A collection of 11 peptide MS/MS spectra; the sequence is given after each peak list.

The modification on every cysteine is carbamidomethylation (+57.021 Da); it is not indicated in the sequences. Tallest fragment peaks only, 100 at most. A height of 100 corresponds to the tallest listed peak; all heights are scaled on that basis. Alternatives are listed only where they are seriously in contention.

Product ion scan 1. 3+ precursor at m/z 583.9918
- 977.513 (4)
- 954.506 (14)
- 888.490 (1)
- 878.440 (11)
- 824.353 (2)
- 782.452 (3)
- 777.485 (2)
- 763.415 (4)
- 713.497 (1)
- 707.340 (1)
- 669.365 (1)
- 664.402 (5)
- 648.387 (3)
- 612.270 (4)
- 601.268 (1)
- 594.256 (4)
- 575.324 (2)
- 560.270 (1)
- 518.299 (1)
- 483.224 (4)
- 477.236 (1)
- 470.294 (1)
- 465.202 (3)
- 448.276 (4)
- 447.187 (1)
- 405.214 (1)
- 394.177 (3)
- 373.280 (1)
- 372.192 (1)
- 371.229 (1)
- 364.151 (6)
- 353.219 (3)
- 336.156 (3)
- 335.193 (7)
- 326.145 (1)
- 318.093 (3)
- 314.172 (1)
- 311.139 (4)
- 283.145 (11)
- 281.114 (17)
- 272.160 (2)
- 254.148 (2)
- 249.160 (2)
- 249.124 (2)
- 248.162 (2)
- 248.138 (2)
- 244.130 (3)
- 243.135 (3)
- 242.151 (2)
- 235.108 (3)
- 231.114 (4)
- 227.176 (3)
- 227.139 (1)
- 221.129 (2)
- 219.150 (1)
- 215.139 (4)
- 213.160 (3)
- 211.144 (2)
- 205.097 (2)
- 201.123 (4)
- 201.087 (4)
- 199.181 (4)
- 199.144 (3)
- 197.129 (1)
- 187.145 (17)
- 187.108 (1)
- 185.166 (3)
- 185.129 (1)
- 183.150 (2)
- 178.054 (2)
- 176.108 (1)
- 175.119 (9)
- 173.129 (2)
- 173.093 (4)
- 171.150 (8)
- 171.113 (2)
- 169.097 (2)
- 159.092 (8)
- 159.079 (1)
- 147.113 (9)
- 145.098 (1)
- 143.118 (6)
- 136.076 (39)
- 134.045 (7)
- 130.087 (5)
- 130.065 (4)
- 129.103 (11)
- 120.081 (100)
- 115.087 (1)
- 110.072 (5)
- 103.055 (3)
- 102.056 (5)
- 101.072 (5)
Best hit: VVTAVFGVVDDSLLSTK, 99%
Precursor mass error: -1.4 ppm
Explained intensity: 41%
Backbone bonds with an ion: 11 of 16
Precursor neutral mass: 1748.954 Da
Order not fixed by the main ion series: T3-A4, F6-V8, S12-L13
Identified fragments: 120.081 imm. F | 129.103 y1-H2O | 130.087 y1-NH3 | 147.113 y1 | 159.092 y3-H2O++ | 171.150 a2 | 199.144 b2 | 248.162 y2 | 254.148 int VTA-H2O | 272.160 int VTA | 314.172 int VVD | 318.093 int DDS | 335.193 y3 | 353.219 b4-H2O | 371.229 b4 | 448.276 y4 | 470.294 b5 | 648.387 y6 | 763.415 y7 | 878.440 y8 | 977.513 y9

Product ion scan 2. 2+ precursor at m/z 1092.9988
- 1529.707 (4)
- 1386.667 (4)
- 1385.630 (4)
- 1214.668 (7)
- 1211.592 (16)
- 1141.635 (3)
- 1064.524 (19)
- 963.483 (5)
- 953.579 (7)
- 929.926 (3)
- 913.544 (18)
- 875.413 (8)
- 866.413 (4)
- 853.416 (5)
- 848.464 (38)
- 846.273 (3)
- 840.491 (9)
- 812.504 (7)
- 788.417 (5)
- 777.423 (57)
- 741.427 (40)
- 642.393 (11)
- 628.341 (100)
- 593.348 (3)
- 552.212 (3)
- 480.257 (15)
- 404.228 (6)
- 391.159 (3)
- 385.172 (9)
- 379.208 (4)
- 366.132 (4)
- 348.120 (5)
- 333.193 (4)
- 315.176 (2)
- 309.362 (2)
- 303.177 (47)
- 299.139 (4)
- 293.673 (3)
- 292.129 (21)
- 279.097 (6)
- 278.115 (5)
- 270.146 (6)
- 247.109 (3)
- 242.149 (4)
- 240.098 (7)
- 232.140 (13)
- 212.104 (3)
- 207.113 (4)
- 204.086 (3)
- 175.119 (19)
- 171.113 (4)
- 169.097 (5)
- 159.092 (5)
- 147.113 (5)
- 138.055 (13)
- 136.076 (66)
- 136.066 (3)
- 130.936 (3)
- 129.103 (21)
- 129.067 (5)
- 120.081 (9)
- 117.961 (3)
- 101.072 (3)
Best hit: GAYYNSGSSSFTDAPSLTFGR, 99%
Precursor mass error: +3.2 ppm
Explained intensity: 44%
Backbone bonds with an ion: 13 of 20
Precursor neutral mass: 2183.983 Da
Order not fixed by the main ion series: G1-A2, Y4-S6, G7-S10, P15-S16
Identified fragments: 101.072 a2 | 120.081 imm. F | 129.067 b2 | 136.076 imm. Y | 169.097 int AP | 175.119 y1 | 232.140 y2 | 278.115 int YN | 292.129 b3 | 379.208 y3 | 385.172 int TDAP | 480.257 y4 | 552.212 b5-NH3 | 593.348 y5 | 777.423 y7 | 848.464 y8 | 963.483 y9 | 1064.524 y10 | 1211.592 y11 | 1529.707 y15

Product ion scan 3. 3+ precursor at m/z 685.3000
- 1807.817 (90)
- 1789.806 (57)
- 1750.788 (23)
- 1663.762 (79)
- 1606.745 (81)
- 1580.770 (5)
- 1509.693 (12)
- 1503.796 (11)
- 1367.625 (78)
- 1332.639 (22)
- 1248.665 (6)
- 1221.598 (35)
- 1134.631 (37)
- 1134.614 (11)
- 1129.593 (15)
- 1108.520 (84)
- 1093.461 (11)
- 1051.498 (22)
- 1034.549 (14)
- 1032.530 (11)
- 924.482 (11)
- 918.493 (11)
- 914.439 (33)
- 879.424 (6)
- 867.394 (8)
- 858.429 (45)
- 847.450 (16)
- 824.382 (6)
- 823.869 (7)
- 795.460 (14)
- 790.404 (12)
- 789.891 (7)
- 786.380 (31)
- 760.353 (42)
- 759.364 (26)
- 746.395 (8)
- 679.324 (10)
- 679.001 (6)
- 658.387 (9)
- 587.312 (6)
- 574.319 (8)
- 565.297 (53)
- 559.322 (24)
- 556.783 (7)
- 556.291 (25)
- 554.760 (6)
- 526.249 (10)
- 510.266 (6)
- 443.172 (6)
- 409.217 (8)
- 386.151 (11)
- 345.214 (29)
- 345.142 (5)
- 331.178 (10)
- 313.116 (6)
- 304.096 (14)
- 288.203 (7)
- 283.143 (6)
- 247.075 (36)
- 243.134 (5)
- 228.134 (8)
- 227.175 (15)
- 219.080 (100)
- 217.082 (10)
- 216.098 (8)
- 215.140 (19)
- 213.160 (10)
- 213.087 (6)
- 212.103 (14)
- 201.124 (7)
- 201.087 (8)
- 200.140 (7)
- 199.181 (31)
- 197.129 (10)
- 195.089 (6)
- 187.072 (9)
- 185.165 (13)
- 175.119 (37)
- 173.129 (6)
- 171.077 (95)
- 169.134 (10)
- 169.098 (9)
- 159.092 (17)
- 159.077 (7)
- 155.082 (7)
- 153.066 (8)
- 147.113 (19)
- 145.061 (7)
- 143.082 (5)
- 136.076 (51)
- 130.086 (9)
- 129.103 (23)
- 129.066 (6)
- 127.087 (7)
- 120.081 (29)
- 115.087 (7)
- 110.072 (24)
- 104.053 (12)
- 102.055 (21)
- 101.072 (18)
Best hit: DMGSGPCQIGHQTEFSFR, 99%
Precursor mass error: -0.0 ppm
Explained intensity: 48%
Backbone bonds with an ion: 13 of 17
Precursor neutral mass: 2052.878 Da
Order not fixed by the main ion series: D1-M2, C7-Q8, T13-E14, S16-F17
Identified fragments: 101.072 imm. Q | 102.055 imm. E | 104.053 imm. M | 110.072 imm. H | 120.081 imm. F | 127.087 int GP-CO | 145.061 int GS | 155.082 int GP | 175.119 y1 | 195.089 int GH | 219.080 a2 | 247.075 b2 | 304.096 b3 | 386.151 int PCQ | 409.217 y3 | 443.172 int GPCQ | 526.249 y8++ | 554.760 y9++ | 556.291 y4 | 786.380 y6 | 823.869 y14-NH3++ | 867.394 y15-NH3++ | 914.439 y7 | 1051.498 y8 | 1108.520 y9 | 1221.598 y10 | 1332.639 y11-NH3 | 1509.693 y12 | 1606.745 y13 | 1663.762 y14 | 1750.788 y15 | 1789.806 y16-H2O | 1807.817 y16

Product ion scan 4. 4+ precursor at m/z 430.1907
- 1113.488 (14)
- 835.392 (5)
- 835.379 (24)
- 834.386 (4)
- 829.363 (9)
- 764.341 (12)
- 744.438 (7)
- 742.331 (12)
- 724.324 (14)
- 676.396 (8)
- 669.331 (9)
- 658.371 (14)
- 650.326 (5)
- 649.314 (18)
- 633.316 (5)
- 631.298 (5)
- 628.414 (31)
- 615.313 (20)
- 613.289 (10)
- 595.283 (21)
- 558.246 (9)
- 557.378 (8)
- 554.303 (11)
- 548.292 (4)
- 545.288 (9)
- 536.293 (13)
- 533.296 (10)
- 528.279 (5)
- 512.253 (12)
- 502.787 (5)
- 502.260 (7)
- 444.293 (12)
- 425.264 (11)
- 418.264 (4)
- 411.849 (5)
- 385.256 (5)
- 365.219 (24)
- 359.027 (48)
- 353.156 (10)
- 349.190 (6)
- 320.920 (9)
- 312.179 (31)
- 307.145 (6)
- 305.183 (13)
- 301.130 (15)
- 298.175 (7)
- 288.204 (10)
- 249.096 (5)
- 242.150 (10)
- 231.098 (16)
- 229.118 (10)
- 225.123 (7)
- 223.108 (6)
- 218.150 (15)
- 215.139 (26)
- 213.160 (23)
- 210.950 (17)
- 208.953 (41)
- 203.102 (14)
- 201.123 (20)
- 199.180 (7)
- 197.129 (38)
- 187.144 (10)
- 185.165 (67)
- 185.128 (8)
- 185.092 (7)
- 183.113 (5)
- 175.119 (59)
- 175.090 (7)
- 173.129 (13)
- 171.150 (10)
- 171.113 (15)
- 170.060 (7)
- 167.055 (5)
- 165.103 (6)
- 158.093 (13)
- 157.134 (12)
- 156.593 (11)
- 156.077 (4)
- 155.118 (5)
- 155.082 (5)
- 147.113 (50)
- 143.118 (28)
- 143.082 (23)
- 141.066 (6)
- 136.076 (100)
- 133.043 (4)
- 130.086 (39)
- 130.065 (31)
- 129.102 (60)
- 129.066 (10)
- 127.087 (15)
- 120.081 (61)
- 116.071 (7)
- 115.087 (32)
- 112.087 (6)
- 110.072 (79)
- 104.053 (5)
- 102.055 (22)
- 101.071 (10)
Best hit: M(+15.99)ELSQHFCDELHR, 99%
Precursor mass error: -0.7 ppm
Explained intensity: 23%
Backbone bonds with an ion: 7 of 12
Precursor neutral mass: 1716.734 Da
Order not fixed by the main ion series: M1-Q5, H6-F7
Identified fragments: 101.071 imm. Q | 102.055 imm. E | 104.053 imm. M | 110.072 imm. H | 112.087 imm. R-NH3 | 120.081 imm. F | 133.043 imm. C(cam) | 156.593 y2++ | 158.093 y1-NH3 | 175.119 y1 | 312.179 y2 | 353.156 int SQH | 425.264 y3 | 536.293 y4-H2O | 554.303 y4 | 669.331 y5 | 829.363 y6 | 1113.488 y8

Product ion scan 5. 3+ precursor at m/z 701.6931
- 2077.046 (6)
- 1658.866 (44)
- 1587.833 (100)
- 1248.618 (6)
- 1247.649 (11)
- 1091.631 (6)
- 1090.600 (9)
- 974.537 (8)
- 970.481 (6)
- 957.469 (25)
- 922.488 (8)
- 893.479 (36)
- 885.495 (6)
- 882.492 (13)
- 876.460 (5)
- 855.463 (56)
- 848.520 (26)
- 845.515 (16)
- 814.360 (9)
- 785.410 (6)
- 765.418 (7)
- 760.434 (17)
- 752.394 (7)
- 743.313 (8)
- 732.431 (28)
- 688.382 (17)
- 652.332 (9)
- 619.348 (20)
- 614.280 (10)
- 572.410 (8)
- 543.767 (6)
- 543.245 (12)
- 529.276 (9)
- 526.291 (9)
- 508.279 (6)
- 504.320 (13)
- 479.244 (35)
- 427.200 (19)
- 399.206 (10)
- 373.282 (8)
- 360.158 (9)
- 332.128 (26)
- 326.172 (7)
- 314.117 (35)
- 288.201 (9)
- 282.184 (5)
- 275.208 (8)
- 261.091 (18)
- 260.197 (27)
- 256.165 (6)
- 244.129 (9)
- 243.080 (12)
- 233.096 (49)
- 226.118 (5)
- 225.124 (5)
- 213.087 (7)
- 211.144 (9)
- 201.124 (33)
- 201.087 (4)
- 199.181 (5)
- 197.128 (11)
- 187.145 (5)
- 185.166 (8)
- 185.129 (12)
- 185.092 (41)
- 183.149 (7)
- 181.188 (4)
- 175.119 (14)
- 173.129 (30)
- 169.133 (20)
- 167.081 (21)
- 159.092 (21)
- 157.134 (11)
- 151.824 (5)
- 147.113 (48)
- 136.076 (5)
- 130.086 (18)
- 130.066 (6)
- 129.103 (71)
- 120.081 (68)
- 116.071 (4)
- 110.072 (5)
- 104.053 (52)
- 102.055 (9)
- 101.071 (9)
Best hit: EMALAPDKSDAELIDMLIK, 99%
Precursor mass error: -3.1 ppm
Explained intensity: 53%
Backbone bonds with an ion: 13 of 18
Precursor neutral mass: 2102.057 Da
Order not fixed by the main ion series: E1-M2, P6-D7, S9-E12
Identified fragments: 102.055 a1 | 104.053 imm. M | 129.103 y1-H2O | 130.086 y1-NH3 | 147.113 y1 | 157.134 int AL-CO | 185.092 int PD-CO | 185.129 int AL | 187.145 y3++ | 201.087 int AE | 213.087 int PD | 233.096 a2 | 243.080 b2-H2O | 244.129 int DK | 256.165 int ALA | 260.197 y2 | 261.091 b2 | 314.117 b3-H2O | 332.128 b3 | 360.158 int IDM | 373.282 y3 | 427.200 b4-H2O | 504.320 y4 | 614.280 int PDKSDA | 619.348 y5 | 688.382 y12++ | 732.431 y6 | 785.410 y14-H2O++ | 845.515 y7 | 970.481 b18-NH3++ | 1247.649 y11 | 1587.833 y14 | 1658.866 y15

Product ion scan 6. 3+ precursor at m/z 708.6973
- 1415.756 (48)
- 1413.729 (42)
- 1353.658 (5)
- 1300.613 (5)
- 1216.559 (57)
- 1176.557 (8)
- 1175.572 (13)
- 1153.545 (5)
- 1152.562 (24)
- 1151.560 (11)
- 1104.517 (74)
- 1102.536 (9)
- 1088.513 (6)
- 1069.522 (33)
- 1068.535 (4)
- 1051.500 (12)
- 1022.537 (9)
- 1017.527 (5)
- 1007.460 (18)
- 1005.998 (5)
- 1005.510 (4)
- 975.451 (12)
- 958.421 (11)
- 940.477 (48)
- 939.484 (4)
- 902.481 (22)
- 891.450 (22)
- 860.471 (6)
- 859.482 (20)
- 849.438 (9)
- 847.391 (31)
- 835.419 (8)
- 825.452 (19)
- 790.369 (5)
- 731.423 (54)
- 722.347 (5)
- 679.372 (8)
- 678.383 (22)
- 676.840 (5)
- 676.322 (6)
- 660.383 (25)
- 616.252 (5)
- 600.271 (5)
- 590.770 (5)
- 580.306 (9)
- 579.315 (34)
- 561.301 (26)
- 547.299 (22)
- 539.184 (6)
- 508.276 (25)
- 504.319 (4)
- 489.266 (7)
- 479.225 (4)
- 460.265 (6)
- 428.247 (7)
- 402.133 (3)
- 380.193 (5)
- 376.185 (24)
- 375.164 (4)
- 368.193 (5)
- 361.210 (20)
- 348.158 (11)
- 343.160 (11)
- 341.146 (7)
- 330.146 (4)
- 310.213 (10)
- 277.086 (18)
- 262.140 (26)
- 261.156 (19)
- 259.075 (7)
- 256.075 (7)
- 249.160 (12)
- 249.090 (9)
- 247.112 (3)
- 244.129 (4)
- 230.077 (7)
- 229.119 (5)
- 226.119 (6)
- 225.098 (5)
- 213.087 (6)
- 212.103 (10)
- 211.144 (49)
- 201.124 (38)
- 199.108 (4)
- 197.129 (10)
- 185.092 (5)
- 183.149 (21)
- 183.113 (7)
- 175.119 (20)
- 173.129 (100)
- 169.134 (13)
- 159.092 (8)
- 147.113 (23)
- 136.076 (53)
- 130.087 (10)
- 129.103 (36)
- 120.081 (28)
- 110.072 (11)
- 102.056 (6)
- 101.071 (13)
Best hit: YLKVEEEPNYQALSWVR, 99%
Precursor mass error: +0.6 ppm
Explained intensity: 18%
Backbone bonds with an ion: 9 of 16
Precursor neutral mass: 2123.070 Da
Order not fixed by the main ion series: Y1-V4, P8-N9, W15-V16
Identified fragments: 101.071 imm. Q | 102.056 imm. E | 136.076 imm. Y | 159.092 imm. W | 175.119 y1 | 249.160 a2 | 460.265 y3 | 504.319 b4 | 547.299 y4 | 660.383 y5 | 731.423 y6 | 859.482 y7 | 891.450 b7 | 1005.510 y8-NH3 | 1022.537 y8 | 1102.536 b9

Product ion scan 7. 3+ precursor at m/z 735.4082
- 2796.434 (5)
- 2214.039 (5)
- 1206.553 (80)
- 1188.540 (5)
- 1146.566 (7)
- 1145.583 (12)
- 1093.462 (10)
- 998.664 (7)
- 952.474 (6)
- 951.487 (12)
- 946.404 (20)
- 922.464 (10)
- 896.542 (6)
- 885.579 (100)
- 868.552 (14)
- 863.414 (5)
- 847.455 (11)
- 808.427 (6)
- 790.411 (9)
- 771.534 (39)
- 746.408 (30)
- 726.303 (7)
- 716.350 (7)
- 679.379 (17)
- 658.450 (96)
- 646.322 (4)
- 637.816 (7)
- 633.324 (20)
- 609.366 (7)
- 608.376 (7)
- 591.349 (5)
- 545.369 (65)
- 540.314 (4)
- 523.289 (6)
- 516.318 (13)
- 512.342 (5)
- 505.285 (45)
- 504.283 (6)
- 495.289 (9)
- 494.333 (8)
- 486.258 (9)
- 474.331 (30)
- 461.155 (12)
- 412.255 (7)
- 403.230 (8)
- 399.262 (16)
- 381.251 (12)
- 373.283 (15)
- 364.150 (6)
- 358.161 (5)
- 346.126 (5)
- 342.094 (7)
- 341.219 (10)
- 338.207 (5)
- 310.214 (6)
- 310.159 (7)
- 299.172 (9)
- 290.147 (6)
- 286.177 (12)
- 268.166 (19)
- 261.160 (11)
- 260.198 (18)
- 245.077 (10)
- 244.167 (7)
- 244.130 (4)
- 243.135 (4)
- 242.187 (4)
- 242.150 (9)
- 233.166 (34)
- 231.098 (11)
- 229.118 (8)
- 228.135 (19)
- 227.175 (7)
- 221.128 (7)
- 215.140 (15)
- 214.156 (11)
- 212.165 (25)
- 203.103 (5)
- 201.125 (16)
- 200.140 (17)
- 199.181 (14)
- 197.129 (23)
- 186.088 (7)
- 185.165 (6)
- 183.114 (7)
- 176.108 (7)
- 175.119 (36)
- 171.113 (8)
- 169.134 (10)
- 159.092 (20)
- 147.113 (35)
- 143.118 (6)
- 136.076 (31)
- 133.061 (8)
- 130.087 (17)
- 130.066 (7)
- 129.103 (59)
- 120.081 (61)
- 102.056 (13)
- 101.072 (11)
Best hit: LFKDELTEDDINLLATLIK, 99%
Precursor mass error: +1.8 ppm
Explained intensity: 66%
Backbone bonds with an ion: 14 of 18
Precursor neutral mass: 2203.203 Da
Order not fixed by the main ion series: L1-F2, K3-D4, E8-D10
Identified fragments: 102.056 imm. E | 120.081 imm. F | 129.103 y1-H2O | 130.087 y1-NH3 | 147.113 y1 | 197.129 int LT-H2O | 199.181 int LL-CO | 200.140 int IN-CO | 201.125 int DI-CO | 203.103 int TE-CO | 215.140 int LT | 227.175 int LL | 228.135 int IN | 229.118 int DI | 231.098 int TE | 233.166 a2 | 242.187 y2-H2O | 243.135 int EL | 244.130 b4-NH3++ | 245.077 int DE | 260.198 y2 | 261.160 b2 | 268.166 int LAT-H2O | 286.177 int LAT | 341.219 int INL | 346.126 int TED | 358.161 int DEL | 373.283 y3 | 399.262 int LLAT | 412.255 int NLLA | 461.155 int TEDD | 474.331 y4 | 486.258 int KDEL | 504.283 b4 | 545.369 y5 | 633.324 b5 | 658.450 y6 | 679.379 y12++ | 746.408 b6 | 771.534 y7 | 847.455 b7 | 868.552 y8-NH3 | 885.579 y8 | 998.664 y9 | 1188.540 b10-H2O | 1206.553 b10

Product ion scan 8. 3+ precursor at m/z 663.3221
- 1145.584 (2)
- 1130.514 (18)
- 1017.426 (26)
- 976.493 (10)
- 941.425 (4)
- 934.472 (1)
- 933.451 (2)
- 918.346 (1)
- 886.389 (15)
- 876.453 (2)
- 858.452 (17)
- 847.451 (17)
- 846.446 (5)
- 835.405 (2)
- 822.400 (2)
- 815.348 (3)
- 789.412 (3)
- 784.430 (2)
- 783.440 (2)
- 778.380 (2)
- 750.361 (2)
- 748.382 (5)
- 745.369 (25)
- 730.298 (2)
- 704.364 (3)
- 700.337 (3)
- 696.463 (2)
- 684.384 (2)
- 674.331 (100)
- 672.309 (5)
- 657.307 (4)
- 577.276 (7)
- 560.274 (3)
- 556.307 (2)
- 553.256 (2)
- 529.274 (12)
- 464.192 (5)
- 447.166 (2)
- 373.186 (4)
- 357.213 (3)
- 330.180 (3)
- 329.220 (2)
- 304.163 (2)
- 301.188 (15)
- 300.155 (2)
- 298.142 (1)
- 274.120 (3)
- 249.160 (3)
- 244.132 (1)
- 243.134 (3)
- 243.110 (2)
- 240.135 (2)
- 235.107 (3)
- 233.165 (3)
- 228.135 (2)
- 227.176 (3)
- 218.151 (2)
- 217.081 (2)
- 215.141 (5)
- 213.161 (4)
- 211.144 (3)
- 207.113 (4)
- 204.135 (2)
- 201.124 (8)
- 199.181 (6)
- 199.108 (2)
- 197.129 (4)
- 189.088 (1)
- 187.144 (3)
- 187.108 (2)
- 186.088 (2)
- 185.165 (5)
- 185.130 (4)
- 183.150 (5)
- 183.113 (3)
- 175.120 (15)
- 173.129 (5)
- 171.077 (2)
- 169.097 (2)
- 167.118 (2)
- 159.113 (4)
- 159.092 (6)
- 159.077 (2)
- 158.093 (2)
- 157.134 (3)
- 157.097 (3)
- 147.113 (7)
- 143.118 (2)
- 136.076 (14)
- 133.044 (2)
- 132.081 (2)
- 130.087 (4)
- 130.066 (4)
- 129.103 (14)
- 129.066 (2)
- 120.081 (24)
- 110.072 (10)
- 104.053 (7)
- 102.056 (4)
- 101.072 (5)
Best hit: GVCVHFDAMLLAPLCER, 99%
Precursor mass error: -1.7 ppm
Explained intensity: 57%
Backbone bonds with an ion: 12 of 16
Precursor neutral mass: 1986.944 Da
Order not fixed by the main ion series: G1-V2, C3-H5, F6-D7
Identified fragments: 102.056 imm. E | 104.053 imm. M | 110.072 imm. H | 120.081 imm. F | 129.103 a2 | 133.044 imm. C(cam) | 157.097 b2 | 157.134 int LA-CO | 158.093 y1-NH3 | 169.097 int AP | 175.120 y1 | 183.150 int PL-CO | 185.130 int LA | 199.181 int LL-CO | 211.144 int PL | 227.176 int LL | 304.163 y2 | 373.186 y6++ | 447.166 y3-NH3 | 464.192 y3 | 553.256 b5 | 577.276 y4 | 674.331 y5 | 745.369 y6 | 778.380 y13-NH3++ | 815.348 b7 | 858.452 y7 | 886.389 b8 | 1017.426 b9 | 1130.514 b10

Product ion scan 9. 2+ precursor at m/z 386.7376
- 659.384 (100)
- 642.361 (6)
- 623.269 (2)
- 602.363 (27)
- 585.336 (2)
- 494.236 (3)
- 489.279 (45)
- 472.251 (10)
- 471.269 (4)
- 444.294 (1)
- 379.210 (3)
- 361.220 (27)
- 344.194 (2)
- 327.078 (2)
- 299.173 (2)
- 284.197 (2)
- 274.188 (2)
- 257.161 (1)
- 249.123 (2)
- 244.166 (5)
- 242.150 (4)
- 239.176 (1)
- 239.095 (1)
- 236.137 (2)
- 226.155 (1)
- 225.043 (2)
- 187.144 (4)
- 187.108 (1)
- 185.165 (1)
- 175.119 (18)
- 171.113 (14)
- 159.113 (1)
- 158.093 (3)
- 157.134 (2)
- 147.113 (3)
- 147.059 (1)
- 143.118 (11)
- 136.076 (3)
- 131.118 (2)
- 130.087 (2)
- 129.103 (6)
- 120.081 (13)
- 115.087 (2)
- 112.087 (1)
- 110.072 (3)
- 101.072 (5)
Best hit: LGLQSVR, 99%
Precursor mass error: +0.5 ppm
Explained intensity: 82%
Backbone bonds with an ion: 6 of 6
Precursor neutral mass: 771.461 Da
Order not fixed by the main ion series: none
Identified fragments: 101.072 imm. Q | 112.087 imm. R-NH3 | 143.118 a2 | 158.093 y1-NH3 | 159.113 int SV-CO | 171.113 b2 | 175.119 y1 | 187.108 int SV | 236.137 y4-H2O++ | 242.150 int LQ | 257.161 y2-NH3 | 274.188 y2 | 284.197 b3 | 299.173 int GLQ | 344.194 y3-NH3 | 361.220 y3 | 471.269 y4-H2O | 472.251 y4-NH3 | 489.279 y4 | 585.336 y5-NH3 | 602.363 y5 | 642.361 y6-NH3 | 659.384 y6

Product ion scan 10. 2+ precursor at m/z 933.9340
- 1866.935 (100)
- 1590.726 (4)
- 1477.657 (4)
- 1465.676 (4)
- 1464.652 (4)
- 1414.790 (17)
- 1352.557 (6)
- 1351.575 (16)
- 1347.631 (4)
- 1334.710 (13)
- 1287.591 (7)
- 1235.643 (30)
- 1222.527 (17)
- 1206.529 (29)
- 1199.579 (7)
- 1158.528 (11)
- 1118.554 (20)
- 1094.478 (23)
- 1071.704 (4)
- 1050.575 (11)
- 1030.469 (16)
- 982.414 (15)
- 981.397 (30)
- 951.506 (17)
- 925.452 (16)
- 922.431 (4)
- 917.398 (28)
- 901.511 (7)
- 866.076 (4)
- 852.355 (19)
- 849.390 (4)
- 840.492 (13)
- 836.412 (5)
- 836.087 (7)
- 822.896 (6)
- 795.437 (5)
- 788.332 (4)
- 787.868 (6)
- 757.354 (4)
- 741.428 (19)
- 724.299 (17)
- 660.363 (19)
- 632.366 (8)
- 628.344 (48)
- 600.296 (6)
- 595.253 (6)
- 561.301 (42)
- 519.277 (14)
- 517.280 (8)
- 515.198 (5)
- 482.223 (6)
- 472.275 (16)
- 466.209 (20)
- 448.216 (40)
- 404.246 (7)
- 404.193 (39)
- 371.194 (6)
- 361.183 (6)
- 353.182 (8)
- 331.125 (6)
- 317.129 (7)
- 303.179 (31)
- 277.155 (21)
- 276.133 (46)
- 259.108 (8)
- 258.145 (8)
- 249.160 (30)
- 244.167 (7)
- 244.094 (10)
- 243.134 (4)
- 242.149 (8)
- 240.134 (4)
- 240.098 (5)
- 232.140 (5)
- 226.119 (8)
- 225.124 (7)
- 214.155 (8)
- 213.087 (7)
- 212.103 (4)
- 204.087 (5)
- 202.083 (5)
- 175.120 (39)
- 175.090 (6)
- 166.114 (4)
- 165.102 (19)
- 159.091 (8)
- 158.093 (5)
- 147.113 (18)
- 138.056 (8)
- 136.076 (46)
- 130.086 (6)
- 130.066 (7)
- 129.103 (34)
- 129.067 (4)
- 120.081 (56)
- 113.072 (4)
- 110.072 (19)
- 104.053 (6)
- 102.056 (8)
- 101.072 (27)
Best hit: LYAGDDNGCLQVISGER, 99%
Precursor mass error: -2.3 ppm
Explained intensity: 22%
Backbone bonds with an ion: 9 of 16
Precursor neutral mass: 1865.853 Da
Order not fixed by the main ion series: L1-Y2, A3-D5, D6-N7, G8-C9, L10-Q11, G15-E16
Identified fragments: 101.072 imm. Q | 102.056 imm. E | 136.076 imm. Y | 158.093 y1-NH3 | 175.120 y1 | 249.160 a2 | 277.155 b2 | 361.183 y3 | 448.216 y4 | 561.301 y5 | 660.363 y6 | 788.332 b8-H2O | 901.511 y8 | 1118.554 y10 | 1347.631 y12 | 1590.726 y15

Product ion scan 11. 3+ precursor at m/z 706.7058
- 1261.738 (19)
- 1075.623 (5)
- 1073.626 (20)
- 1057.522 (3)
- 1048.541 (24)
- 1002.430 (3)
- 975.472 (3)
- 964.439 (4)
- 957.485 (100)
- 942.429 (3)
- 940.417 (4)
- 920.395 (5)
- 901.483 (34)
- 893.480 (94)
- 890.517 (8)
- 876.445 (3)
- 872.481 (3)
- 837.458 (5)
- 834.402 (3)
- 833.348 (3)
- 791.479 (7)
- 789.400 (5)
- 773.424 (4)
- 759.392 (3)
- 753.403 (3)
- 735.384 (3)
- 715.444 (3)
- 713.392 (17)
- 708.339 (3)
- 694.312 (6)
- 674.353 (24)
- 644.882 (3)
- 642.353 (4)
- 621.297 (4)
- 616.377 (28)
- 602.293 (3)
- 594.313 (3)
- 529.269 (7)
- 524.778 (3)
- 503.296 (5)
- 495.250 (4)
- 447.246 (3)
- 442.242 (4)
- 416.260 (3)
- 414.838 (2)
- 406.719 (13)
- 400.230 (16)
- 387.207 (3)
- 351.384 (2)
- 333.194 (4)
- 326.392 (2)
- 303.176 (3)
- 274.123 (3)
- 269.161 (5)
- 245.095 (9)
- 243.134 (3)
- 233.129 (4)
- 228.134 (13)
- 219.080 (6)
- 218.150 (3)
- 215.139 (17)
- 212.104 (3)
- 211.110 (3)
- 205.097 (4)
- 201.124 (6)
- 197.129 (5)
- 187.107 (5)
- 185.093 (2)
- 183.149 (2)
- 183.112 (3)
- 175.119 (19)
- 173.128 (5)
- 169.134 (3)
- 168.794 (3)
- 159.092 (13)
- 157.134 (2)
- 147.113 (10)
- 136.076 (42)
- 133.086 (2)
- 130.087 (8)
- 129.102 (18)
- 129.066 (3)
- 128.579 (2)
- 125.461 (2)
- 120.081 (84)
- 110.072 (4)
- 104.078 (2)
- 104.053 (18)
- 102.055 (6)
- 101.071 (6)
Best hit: DKVM(+15.99)AIVQFLPM(+15.99)ALEGPAR, 99%
Precursor mass error: -2.7 ppm
Explained intensity: 58%
Backbone bonds with an ion: 10 of 18
Precursor neutral mass: 2117.096 Da
Order not fixed by the main ion series: D1-I6, P11-M12, G16-A18
Identified fragments: 101.071 imm. Q | 102.055 imm. E | 104.053 imm. M | 120.081 imm. F | 175.119 y1 | 215.139 int LE-CO | 219.080 int M(+15.99)A | 228.134 int VQ | 243.134 int LE | 245.095 int PM(+15.99) | 387.207 b7++ | 400.230 y4 | 442.242 b8-H2O++ | 524.778 b9++ | 529.269 y5 | 642.353 y6 | 674.353 b6 | 713.392 y7 | 773.424 b7 | 893.480 y9-CH4SO | 901.483 b8 | 957.485 y9 | 1048.541 b9

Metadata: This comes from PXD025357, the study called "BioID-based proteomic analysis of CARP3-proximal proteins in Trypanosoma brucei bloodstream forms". Sample organism: Trypanosoma brucei. Protein digestion was performed with trypsin. Acquired on Q Exactive. Where isotope peaks gave a fragment's charge, it was converted to its singly charged m/z.